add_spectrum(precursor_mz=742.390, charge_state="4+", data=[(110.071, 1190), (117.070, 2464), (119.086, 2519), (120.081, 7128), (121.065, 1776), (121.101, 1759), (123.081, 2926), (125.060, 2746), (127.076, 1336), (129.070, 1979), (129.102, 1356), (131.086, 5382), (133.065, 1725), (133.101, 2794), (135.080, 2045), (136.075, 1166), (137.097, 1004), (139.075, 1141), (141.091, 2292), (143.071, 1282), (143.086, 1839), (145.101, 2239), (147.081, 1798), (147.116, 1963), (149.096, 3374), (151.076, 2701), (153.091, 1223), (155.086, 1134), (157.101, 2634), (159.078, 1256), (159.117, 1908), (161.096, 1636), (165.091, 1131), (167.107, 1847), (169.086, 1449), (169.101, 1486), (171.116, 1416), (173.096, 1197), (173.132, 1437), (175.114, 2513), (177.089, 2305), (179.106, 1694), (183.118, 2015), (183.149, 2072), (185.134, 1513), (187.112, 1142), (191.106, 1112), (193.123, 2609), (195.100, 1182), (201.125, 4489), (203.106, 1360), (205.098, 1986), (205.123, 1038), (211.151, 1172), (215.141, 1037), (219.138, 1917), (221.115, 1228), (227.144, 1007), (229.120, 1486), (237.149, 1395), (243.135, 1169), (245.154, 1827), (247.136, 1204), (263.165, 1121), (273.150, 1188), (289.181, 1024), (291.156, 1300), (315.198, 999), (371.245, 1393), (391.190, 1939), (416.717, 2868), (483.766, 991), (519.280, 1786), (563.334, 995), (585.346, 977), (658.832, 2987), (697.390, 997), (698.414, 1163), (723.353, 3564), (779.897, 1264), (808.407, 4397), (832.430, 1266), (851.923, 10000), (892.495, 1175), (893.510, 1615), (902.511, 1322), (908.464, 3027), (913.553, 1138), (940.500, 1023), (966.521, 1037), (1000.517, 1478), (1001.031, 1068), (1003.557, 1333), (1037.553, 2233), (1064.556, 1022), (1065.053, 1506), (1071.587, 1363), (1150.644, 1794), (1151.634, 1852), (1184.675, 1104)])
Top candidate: FGAQLAHIQALISGIEAQLGDVRADSER as its M+1 isotope
Chance of being right: 90%
Modified residues: none; Calculated mass: 2964.5417 Da; Cleavages seen: 12 of 27; Protein: Keratin, type I cytoskeletal 19 (KRT19, P08727); Residues the ladder does not order: F1-G2, A3-I8, A17-D21, V22-D25, S26-R28
Peaks accounted for:
110.071 → immonium H
120.081 → immonium F
205.098 → b2
391.190 → y3
416.717 → y7++
483.766 → b9++
519.280 → b10++
658.832 → y12++
723.353 → y13++
779.897 → y14++
808.407 → y15++
832.430 → y7
851.923 → y16++
908.464 → y17++
966.521 → b9
1000.517 → y19++
1037.553 → b10
1064.556 → y20++
1065.053 → y20++ 13C
1150.644 → b11

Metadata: The sample originates from Homo sapiens. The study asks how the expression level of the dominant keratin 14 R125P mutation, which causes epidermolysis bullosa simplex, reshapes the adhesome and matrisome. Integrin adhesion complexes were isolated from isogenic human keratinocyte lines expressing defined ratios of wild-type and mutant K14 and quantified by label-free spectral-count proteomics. Sample conditions: material: integrin adhesion complexes from keratinocytes; time: 72 h culture; extract: DTBP-crosslinked integrin adhesion complex isolation, in-gel trypsin digestion. For digestion, trypsin was used. For these measurements the instrument was Q Exactive HF.